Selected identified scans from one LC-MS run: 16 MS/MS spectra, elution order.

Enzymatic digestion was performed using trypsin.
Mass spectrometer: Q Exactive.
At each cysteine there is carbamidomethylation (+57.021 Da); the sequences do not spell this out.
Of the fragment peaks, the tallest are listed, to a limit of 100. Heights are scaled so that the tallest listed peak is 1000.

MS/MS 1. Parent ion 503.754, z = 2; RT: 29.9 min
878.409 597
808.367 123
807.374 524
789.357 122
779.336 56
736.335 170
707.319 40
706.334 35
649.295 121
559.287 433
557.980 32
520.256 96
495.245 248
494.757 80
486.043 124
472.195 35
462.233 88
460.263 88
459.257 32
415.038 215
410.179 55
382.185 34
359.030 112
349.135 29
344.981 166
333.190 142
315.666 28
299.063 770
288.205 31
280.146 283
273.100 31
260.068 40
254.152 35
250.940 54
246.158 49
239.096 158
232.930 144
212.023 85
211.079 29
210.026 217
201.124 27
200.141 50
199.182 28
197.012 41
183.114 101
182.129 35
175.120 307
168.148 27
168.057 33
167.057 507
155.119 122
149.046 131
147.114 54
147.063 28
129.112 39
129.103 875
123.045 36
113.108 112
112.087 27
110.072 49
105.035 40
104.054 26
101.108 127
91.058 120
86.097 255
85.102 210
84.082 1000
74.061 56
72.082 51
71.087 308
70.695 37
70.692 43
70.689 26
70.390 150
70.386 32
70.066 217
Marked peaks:
* 72.082 = Imm-V
* 84.082 = Imm-K-NH3
* 101.108 = a1+
* 104.054 = Imm-M
* 112.087 = Imm-R-NH3
* 175.120 = y1+
* 182.129 = b2-H2O+
* 183.114 = b2-NH3+
* 200.141 = b2+
* 254.152 = b3-NH3+
* 494.757 = p-H2O++
* 495.245 = p-NH3++
* 520.256 = y4+
* 649.295 = y5+
* 736.335 = y6+
* 789.357 = y7-H2O+
* 807.374 = y7+
* 878.409 = y8+
Sequence: KAASEMVDR
Chance of being right: 99%
Calculated monoisotopic mass: 1005.4913 Da
Residues whose order the peaks leave open: M6-D8

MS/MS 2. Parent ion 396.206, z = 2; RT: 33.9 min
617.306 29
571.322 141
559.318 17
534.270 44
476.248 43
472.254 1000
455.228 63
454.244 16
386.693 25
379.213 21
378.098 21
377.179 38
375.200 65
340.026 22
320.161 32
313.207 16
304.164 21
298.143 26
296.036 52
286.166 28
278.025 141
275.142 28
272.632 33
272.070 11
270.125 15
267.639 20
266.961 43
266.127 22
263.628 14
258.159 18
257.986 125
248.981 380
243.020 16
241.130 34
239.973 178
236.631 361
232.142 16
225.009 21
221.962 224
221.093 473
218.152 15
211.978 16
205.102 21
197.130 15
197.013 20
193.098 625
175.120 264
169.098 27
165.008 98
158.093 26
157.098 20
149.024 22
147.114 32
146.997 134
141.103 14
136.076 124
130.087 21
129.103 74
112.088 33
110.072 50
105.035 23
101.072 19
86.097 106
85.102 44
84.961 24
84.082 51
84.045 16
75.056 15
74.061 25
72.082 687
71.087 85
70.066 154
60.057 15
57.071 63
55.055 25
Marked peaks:
* 70.066 = Imm-P
* 72.082 = Imm-V
* 84.045 = Imm-E-H2O
* 112.088 = Imm-R-NH3
* 136.076 = Imm-Y
* 141.103 = int. PA-CO
* 158.093 = y1-NH3+
* 169.098 = int. PA
* 175.120 = y1+
* 193.098 = a2+
* 197.130 = int. VP
* 221.093 = b2+
* 236.631 = y4++
* 286.166 = y5++
* 298.143 = int. PAE
* 304.164 = y2+
* 320.161 = b3+
* 375.200 = y3+
* 454.244 = y4-H2O+
* 455.228 = y4-NH3+
* 472.254 = y4+
* 571.322 = y5+
Sequence: GYVPAER
Chance of being right: 99%
Calculated monoisotopic mass: 790.3974 Da
Residues whose order the peaks leave open: G1-Y2

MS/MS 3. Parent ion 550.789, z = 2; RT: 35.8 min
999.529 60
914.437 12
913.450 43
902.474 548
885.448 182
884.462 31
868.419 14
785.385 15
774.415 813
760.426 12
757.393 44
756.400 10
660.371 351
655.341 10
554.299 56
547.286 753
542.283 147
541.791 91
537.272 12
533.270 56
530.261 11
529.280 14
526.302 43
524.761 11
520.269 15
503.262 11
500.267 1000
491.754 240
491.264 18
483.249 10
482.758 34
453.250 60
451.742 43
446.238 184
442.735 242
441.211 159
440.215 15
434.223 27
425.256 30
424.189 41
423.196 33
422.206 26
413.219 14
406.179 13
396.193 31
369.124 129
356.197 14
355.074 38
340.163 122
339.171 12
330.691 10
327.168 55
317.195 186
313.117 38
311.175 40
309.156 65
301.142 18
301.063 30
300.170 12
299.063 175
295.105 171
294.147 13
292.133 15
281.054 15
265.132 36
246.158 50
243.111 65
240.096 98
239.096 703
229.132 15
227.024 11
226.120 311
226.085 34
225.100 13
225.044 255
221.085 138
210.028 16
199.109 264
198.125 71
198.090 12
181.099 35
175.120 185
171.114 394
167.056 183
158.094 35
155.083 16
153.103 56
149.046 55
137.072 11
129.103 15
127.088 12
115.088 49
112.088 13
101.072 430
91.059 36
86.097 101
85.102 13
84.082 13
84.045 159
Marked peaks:
* 84.045 = Imm-E-H2O
* 86.097 = Imm-L/I
* 101.072 = Imm-Q
* 112.088 = Imm-R-NH3
* 158.094 = y1-NH3+
* 171.114 = a2+
* 175.120 = y1+
* 181.099 = b2-H2O+
* 198.125 = int. PQ-CO
* 199.109 = b2+
* 226.120 = int. PQ
* 229.132 = y2-NH3+
* 243.111 = int. QN
* 246.158 = y2+
* 300.170 = y3-NH3+
* 309.156 = b3-H2O+
* 317.195 = y3+
* 327.168 = b3+
* 330.691 = y6++
* 340.163 = int. PQN
* 356.197 = int. QNI
* 413.219 = a4+
* 424.189 = b4-NH3+
* 441.211 = b4+
* 442.735 = y8-H2O++
* 446.238 = y4+
* 451.742 = y8++
* 453.250 = int. PQNI
* 491.264 = y9-H2O++
* 491.754 = y9-NH3++
* 500.267 = y9++
* 526.302 = a5+
* 529.280 = y5-H2O+
* 530.261 = y5-NH3+
* 537.272 = b5-NH3+
* 541.791 = p-H2O++
* 542.283 = p-NH3++
* 547.286 = y5+
* 554.299 = b5+
* 655.341 = b6+
* 660.371 = y6+
* 756.400 = y7-H2O+
* 757.393 = y7-NH3+
* 774.415 = y7+
* 884.462 = y8-H2O+
* 885.448 = y8-NH3+
* 902.474 = y8+
* 999.529 = y9+
Sequence: TPQNITEAAR
Chance of being right: 99%
Calculated monoisotopic mass: 1099.5622 Da
Residues whose order the peaks leave open: none

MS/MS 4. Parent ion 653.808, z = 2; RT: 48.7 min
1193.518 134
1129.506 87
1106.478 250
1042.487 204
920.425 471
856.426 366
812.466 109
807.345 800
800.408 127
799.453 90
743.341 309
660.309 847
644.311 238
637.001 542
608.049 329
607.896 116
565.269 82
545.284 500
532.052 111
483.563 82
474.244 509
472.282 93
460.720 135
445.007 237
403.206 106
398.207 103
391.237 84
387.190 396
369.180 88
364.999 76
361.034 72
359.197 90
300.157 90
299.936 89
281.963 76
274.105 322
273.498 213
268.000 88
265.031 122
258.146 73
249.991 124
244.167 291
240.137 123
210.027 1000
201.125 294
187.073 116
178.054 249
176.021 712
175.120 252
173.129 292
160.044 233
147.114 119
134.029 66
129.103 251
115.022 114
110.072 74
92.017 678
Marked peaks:
* 173.129 = a2+
* 175.120 = y1+
* 201.125 = b2+
* 240.137 = b3-H2O+
* 258.146 = b3+
* 274.105 = int. SGE
* 300.157 = int. GEL
* 359.197 = a4+
* 369.180 = b4-H2O+
* 387.190 = b4+
* 403.206 = y3+
* 460.720 = y8++
* 474.244 = y4+
* 545.284 = y5+
* 660.309 = y6+
* 807.345 = y7+
* 856.426 = y8-CH4SO+
* 920.425 = y8+
* 1193.518 = y11+
Sequence: LSGELM(+15.99)DAANNR
Chance of being right: 99%
Calculated monoisotopic mass: 1305.5983 Da
Residues whose order the peaks leave open: none

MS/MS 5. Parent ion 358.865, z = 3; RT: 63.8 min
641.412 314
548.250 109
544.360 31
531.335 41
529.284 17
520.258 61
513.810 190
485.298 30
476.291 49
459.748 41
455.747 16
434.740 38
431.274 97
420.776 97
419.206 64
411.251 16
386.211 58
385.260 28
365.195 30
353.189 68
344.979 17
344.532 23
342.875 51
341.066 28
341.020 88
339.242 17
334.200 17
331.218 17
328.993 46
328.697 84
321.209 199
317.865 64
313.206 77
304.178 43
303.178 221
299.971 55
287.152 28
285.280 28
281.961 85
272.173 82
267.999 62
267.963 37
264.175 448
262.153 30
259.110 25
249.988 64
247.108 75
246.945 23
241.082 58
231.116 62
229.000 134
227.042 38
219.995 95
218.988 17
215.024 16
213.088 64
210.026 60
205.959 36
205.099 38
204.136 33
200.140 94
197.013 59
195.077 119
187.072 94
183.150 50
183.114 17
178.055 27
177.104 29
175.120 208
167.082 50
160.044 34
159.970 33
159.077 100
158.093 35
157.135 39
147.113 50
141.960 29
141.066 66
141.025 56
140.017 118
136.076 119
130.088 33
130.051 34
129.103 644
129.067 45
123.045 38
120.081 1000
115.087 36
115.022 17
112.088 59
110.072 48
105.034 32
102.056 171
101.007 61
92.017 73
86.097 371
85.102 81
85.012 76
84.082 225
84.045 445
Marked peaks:
* 84.045 = Imm-E-H2O
* 102.056 = Imm-E
* 112.088 = Imm-R-NH3
* 120.081 = Imm-F
* 158.093 = y1-NH3+
* 175.120 = y1+
* 264.175 = y4++
* 272.173 = y2+
* 287.152 = b2-NH3+
* 304.178 = b2+
* 328.697 = y5++
* 353.189 = p-NH3+++
* 386.211 = y6++
* 411.251 = y3-NH3+
* 419.206 = b3+
* 455.747 = y7-NH3++
* 548.250 = b4+
Sequence: FRDEVRPR
Chance of being right: 98%
Calculated monoisotopic mass: 1073.5730 Da
Residues whose order the peaks leave open: F1-R2, V5-R6
Apparently also in the isolation window: EEFGEAKPLKGAR [z=4] - y3+ 303.178, y4+ 431.274, y5+ 544.360, y6+ 641.412

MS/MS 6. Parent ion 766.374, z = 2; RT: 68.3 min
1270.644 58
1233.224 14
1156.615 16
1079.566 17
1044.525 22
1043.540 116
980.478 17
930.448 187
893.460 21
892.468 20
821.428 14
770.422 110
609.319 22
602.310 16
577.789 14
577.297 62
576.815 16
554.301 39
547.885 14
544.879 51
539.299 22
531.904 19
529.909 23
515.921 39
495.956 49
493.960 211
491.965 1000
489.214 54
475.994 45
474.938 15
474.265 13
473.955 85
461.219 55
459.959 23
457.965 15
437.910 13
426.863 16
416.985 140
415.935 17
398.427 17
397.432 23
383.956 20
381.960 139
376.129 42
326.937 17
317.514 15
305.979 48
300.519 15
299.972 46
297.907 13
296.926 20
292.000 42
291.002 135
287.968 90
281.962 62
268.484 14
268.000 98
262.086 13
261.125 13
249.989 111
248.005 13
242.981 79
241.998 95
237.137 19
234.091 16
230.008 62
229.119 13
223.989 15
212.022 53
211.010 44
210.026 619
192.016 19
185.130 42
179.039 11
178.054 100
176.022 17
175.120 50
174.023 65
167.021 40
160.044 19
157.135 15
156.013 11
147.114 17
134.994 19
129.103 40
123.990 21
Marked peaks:
* 175.120 = y1+
* 234.091 = a2+
* 262.086 = b2+
* 376.129 = b4+
* 461.219 = a5+
* 474.265 = y4+
* 489.214 = b5+
* 770.422 = y7+
* 930.448 = y8+
* 1043.540 = y9+
* 1156.615 = y10+
* 1270.644 = y12+
Sequence: CTGGLICPAQAVER
Chance of being right: 90%
Calculated monoisotopic mass: 1530.7283 Da
Residues whose order the peaks leave open: C1-T2, P8-Q10, A11-E13

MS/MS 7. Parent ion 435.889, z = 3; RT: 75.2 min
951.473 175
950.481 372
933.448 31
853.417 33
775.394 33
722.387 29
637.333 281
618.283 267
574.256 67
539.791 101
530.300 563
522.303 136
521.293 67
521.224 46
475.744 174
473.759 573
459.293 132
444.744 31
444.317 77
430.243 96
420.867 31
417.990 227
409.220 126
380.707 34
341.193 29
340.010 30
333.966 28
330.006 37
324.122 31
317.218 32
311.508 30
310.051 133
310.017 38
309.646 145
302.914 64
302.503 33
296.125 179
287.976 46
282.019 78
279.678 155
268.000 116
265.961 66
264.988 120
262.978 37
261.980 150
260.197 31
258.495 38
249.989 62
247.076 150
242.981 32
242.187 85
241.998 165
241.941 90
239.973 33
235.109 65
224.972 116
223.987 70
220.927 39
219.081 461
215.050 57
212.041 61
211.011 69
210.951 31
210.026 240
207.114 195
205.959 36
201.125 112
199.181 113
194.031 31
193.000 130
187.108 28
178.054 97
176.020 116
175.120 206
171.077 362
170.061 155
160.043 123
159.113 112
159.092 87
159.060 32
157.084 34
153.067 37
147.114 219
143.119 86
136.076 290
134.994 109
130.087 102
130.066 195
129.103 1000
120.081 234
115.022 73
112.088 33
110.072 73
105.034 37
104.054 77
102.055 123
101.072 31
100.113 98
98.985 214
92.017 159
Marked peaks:
* 104.054 = Imm-M
* 112.088 = Imm-R-NH3
* 175.120 = y1+
* 219.081 = a2+
* 247.076 = b2+
* 279.678 = y4++
* 380.707 = y6++
* 430.243 = y7++
* 473.759 = y8++
* 521.293 = y9-H2O++
* 530.300 = y9++
Sequence: DMLSVSDNLRR
Chance of being right: 95%
Calculated monoisotopic mass: 1304.6507 Da
Residues whose order the peaks leave open: D1-M2, S6-D7, N8-R10

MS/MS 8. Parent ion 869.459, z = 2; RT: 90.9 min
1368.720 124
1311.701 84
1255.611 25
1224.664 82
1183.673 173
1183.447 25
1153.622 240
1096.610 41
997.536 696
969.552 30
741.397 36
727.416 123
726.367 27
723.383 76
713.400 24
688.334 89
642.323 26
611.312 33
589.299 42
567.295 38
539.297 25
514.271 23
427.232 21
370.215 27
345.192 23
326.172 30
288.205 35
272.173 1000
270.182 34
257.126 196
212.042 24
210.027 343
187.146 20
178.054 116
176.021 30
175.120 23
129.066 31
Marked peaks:
* 129.066 = b2+
* 175.120 = y1+
* 257.126 = b3+
* 272.173 = y2+
* 370.215 = b4+
* 427.232 = b5+
* 514.271 = b6+
* 567.295 = b7-H2O+
* 642.323 = b8+
* 688.334 = y6+
* 713.400 = a9+
* 723.383 = b9-H2O+
* 741.397 = b9+
* 997.536 = y9+
* 1096.610 = y10+
* 1153.622 = y11+
* 1224.664 = y12+
* 1311.701 = y13+
* 1368.720 = y14+
Sequence: GAQLGSAGVPVISVDDPR
Chance of being right: 99%
Calculated monoisotopic mass: 1736.9057 Da
Residues whose order the peaks leave open: G1-A2, P10-I12, S13-D16

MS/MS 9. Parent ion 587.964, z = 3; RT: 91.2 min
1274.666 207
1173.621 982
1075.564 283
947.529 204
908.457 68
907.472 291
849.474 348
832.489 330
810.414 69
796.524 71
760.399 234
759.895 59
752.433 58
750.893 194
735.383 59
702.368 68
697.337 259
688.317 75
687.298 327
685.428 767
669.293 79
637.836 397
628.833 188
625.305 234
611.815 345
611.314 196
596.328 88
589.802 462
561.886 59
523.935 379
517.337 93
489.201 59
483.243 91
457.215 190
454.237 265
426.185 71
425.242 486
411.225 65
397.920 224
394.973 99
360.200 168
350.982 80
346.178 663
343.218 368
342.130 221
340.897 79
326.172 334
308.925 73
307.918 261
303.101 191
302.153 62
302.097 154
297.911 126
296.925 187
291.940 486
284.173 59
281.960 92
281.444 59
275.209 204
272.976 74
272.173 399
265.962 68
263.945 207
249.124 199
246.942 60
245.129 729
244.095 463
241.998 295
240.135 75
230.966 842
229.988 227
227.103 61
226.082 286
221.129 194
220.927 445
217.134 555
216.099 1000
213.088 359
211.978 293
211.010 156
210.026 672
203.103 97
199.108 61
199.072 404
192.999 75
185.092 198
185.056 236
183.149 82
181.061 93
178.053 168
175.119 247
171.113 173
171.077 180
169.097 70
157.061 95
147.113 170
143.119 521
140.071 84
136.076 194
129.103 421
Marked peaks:
* 129.103 = y1-H2O+
* 147.113 = y1+
* 216.099 = a2+
* 226.082 = b2-H2O+
* 244.095 = b2+
* 275.209 = y2+
* 342.130 = int. PED
* 343.218 = y6++
* 346.178 = int. PFT
* 411.225 = int. PAIE
* 489.201 = int. PEDF
* 517.337 = y4+
* 628.833 = y11-H2O++
* 637.836 = y11++
* 669.293 = b6-NH3+
* 685.428 = y6+
* 687.298 = int. PFTPED
* 702.368 = y12-H2O++
* 750.893 = y13-H2O++
* 759.895 = y13++
* 832.489 = y7+
* 947.529 = y8+
* 1173.621 = y10+
* 1274.666 = y11+
Sequence: NEPFTPEDFPAIEKK
Chance of being right: 99%
Calculated monoisotopic mass: 1760.8621 Da
Residues whose order the peaks leave open: N1-E2, P3-F4, P6-E7, P10-A11, I12-E13

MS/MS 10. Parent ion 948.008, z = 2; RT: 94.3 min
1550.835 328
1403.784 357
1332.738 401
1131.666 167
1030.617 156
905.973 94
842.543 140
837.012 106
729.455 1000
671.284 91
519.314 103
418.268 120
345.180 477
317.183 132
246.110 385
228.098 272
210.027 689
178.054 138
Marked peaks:
* 228.098 = b3-H2O+
* 246.110 = b3+
* 317.183 = a4+
* 345.180 = b4+
* 418.268 = y4+
* 519.314 = y5+
* 729.455 = y7+
* 842.543 = y8+
* 1030.617 = y10+
* 1131.666 = y11+
* 1332.738 = y13+
* 1403.784 = y14+
* 1550.835 = y15+
Sequence: SSAVFASNTSTIPITSLAK
Chance of being right: 99%
Calculated monoisotopic mass: 1894.0048 Da
Residues whose order the peaks leave open: S1-A3, S7-N8, S10-T11, P13-I14, S16-K19

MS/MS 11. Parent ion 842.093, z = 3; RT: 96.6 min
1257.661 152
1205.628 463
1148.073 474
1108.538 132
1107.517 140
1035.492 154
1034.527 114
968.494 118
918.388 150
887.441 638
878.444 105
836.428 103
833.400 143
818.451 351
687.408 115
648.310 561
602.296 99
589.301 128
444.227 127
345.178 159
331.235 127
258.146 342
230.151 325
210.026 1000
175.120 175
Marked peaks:
* 230.151 = b2+
* 258.146 = int. VGT
* 331.235 = y3+
* 345.178 = b3+
* 589.301 = b5+
* 687.408 = y7+
* 818.451 = y8+
* 836.428 = p-NH3+++
* 968.494 = y19++
* 1148.073 = y22++
* 1205.628 = y12+
Sequence: TKDIMSEGKTEVGTTQMGDAIIAK
Chance of being right: 90%
Calculated monoisotopic mass: 2523.2560 Da
Residues whose order the peaks leave open: T1-K2, I4-M5, S6-V12, G13-Q16, G18-I21, I22-K24

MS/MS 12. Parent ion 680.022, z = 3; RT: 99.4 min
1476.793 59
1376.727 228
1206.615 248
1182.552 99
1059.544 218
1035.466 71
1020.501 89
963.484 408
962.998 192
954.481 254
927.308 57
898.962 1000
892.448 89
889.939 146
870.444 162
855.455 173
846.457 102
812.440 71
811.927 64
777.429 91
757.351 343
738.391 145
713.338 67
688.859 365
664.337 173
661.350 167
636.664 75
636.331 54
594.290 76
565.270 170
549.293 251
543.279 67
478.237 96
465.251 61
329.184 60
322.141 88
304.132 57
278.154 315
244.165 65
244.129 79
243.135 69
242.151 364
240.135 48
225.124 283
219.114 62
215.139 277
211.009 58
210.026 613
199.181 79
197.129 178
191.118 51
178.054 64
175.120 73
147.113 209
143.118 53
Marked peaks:
* 147.113 = y1+
* 225.124 = b2-NH3+
* 242.151 = b2+
* 244.129 = int. DK
* 278.154 = y2+
* 304.132 = int. SSF-H2O
* 322.141 = int. SSF
* 329.184 = b3+
* 478.237 = y4+
* 565.270 = y5+
* 664.337 = y6+
* 688.859 = y13++
* 738.391 = y14++
* 777.429 = y7+
* 811.927 = y15++
* 855.455 = y16++
* 889.939 = y17-H2O++
* 892.448 = y8+
* 898.962 = y17++
* 954.481 = y18-NH3++
* 962.998 = y18++
* 963.484 = y9+
* 1206.615 = y11+
* 1376.727 = y13+
Sequence: IQSSFVGIDKADIVSAEMK
Chance of being right: 99%
Calculated monoisotopic mass: 2037.0452 Da
Residues whose order the peaks leave open: G7-I8, D9-K10, A16-E17

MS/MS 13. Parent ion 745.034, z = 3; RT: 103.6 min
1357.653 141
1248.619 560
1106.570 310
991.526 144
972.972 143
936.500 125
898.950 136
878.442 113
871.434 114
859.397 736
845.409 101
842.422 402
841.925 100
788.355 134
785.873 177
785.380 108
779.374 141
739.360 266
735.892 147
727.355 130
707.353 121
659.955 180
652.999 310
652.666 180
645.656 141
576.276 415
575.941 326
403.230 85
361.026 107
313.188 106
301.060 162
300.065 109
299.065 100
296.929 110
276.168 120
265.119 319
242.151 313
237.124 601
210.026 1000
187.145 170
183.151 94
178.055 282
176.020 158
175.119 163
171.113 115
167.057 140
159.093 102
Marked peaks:
* 159.093 = Imm-W
* 175.119 = y1+
* 237.124 = a2+
* 265.119 = b2+
* 276.168 = y2+
* 313.188 = int. QAI
* 739.360 = p-NH3+++
* 788.355 = y7+
* 842.422 = y15++
* 859.397 = y8+
* 1357.653 = y12+
Sequence: TYLGDPTKWQAIADANPDTR
Chance of being right: 90%
Calculated monoisotopic mass: 2232.0811 Da
Residues whose order the peaks leave open: T1-Y2, L3-D5, P6-K8, W9-I12, D14-D18

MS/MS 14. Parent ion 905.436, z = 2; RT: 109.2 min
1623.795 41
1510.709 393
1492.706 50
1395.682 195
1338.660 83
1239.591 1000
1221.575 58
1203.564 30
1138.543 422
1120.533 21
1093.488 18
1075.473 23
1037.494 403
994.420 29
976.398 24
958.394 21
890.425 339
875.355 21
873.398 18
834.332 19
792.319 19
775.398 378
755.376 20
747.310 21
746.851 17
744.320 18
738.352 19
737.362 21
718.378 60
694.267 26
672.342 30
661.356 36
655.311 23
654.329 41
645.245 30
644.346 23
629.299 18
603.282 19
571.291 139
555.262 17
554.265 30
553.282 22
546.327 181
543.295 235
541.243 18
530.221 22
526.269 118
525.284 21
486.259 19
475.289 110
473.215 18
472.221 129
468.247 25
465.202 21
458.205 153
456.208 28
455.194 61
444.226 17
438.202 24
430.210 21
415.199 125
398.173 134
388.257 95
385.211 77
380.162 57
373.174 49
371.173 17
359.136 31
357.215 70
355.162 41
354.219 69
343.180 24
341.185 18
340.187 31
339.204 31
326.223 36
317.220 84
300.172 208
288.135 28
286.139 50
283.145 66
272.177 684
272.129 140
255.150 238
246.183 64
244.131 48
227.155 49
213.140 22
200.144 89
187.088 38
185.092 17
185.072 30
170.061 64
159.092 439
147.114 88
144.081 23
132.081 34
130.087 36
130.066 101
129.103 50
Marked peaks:
* 129.103 = y1-H2O+
* 130.087 = y1-NH3+
* 147.114 = y1+
* 159.092 = Imm-W
* 246.183 = y2+
* 272.177 = a2+
* 286.139 = int. LDG
* 300.172 = b2+
* 317.220 = y3+
* 373.174 = int. DGVT
* 385.211 = int. LDGV
* 388.257 = y4+
* 415.199 = b3+
* 444.226 = a4+
* 465.202 = int. TTFD
* 472.221 = b4+
* 475.289 = y5+
* 543.295 = a5+
* 546.327 = y6+
* 553.282 = b5-H2O+
* 571.291 = b5+
* 644.346 = a6+
* 654.329 = b6-H2O+
* 661.356 = y7+
* 672.342 = b6+
* 718.378 = y8+
* 746.851 = y16-H2O++
* 755.376 = b7-H2O+
* 775.398 = y9+
* 873.398 = y10-NH3+
* 890.425 = y10+
* 1037.494 = y11+
* 1120.533 = y12-H2O+
* 1138.543 = y12+
* 1221.575 = y13-H2O+
* 1239.591 = y13+
* 1338.660 = y14+
* 1395.682 = y15+
* 1492.706 = y16-H2O+
* 1510.709 = y16+
* 1623.795 = y17+
Sequence: WLDGVTTFDGGDASAAVK
Chance of being right: 99%
Calculated monoisotopic mass: 1808.8581 Da
Residues whose order the peaks leave open: none

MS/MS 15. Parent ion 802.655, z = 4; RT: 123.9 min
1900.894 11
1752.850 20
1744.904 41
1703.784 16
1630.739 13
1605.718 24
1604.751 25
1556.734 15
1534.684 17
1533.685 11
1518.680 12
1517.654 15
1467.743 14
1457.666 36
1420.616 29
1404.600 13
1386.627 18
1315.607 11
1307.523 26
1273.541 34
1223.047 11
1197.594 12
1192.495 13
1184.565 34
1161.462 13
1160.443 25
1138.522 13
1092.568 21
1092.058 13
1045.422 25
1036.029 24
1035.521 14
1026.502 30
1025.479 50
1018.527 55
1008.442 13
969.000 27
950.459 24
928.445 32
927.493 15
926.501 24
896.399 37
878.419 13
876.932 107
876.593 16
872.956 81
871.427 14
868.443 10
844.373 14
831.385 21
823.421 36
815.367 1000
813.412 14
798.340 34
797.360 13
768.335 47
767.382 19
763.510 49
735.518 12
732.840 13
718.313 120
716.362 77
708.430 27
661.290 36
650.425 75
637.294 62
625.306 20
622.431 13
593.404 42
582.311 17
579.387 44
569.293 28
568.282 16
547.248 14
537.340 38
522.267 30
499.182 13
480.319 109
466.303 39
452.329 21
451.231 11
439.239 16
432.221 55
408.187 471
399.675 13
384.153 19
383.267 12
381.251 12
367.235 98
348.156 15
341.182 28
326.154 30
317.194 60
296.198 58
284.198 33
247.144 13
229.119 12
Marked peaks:
* 229.119 = int. ID
* 284.198 = b3+
* 296.198 = int. PVV
* 317.194 = y3+
* 341.182 = int. PDK
* 367.235 = int. GIPV
* 381.251 = b4+
* 383.267 = int. VVAI
* 384.153 = int. PGND
* 399.675 = y8-NH3++
* 408.187 = y8++
* 432.221 = y4+
* 480.319 = b5+
* 499.182 = int. PGNDD
* 547.248 = y5+
* 569.293 = int. PDKID
* 579.387 = b6+
* 593.404 = int. PVVAII
* 622.431 = a7+
* 650.425 = b7+
* 661.290 = y6+
* 716.362 = int. PDKIDF
* 718.313 = y7+
* 735.518 = a8+
* 763.510 = b8+
* 797.360 = y8-H2O+
* 798.340 = y8-NH3+
* 815.367 = y8+
* 876.593 = b9+
* 928.445 = y9+
* 1018.527 = b19++
* 1092.058 = b20++
* 1092.568 = b20++ 13C
* 1223.047 = y22++
* 1467.743 = b14+
Sequence: LGIPVVAIIDSNCDPDKIDFPIPGNDDAAR
Chance of being right: 99%
Calculated monoisotopic mass: 3206.5918 Da
Residues whose order the peaks leave open: L1-I3, D10-D14, P15-D19, A28-R30

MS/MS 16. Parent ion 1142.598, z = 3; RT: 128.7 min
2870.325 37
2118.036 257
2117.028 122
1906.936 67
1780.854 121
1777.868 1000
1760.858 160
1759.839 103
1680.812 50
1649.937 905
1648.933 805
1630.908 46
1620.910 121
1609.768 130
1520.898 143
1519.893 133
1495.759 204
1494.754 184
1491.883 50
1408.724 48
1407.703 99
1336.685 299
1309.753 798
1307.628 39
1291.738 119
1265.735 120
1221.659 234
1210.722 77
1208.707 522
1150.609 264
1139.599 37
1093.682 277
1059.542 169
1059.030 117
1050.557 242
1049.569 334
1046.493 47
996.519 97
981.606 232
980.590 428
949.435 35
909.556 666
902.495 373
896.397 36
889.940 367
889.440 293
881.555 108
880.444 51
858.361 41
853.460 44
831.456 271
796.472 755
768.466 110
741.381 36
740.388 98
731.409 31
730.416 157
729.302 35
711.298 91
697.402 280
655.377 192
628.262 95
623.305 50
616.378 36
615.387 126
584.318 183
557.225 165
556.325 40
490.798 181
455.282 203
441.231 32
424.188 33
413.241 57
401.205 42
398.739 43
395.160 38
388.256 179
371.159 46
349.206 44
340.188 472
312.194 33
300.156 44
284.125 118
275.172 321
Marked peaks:
* 275.172 = y3+
* 284.125 = int. PAD
* 300.156 = int. ALD
* 312.194 = int. TPL
* 340.188 = int. PLE
* 349.206 = b7++
* 371.159 = int. PADS
* 388.256 = y4+
* 398.739 = b8++
* 401.205 = int. ALDT
* 413.241 = int. IALD
* 455.282 = b9++
* 490.798 = b10++
* 556.325 = a6+
* 557.225 = int. PADSAD
* 584.318 = b6+
* 615.387 = y6+
* 623.305 = int. PLEPAD
* 655.377 = b13++
* 697.402 = b7+
* 730.416 = y7+
* 796.472 = b8+
* 831.456 = y8+
* 880.444 = y18-H2O++
* 881.555 = a9+
* 889.440 = y18++
* 889.940 = y18++ 13C
* 902.495 = y9+
* 909.556 = b9+
* 980.590 = b10+
* 1049.569 = y10+
* 1059.030 = y21++
* 1093.682 = b11+
* 1150.609 = y11+
* 1208.707 = b12+
* 1221.659 = y12+
* 1291.738 = b13-H2O+
* 1309.753 = b13+
* 1336.685 = y13+
* 1407.703 = y14+
* 1494.754 = y15+
* 1495.759 = y15+ 13C
* 1519.893 = b15+
* 1520.898 = b15+ 13C
* 1609.768 = y16+
* 1630.908 = b16-H2O+
* 1648.933 = b16+
* 1649.937 = b16+ 13C
* 1680.812 = y17+
* 1759.839 = y18-H2O+
* 1760.858 = y18-NH3+
* 1777.868 = y18+
* 1906.936 = y19+
* 2117.028 = y21+
* 2118.036 = y21+ 13C
Sequence: ARDAGILVIALDTPLEPADSADATFATDNLLAGK
Chance of being right: 99%
Calculated monoisotopic mass: 3424.7726 Da
Residues whose order the peaks leave open: A1-I6, P14-L15, N29-L30, A32-K34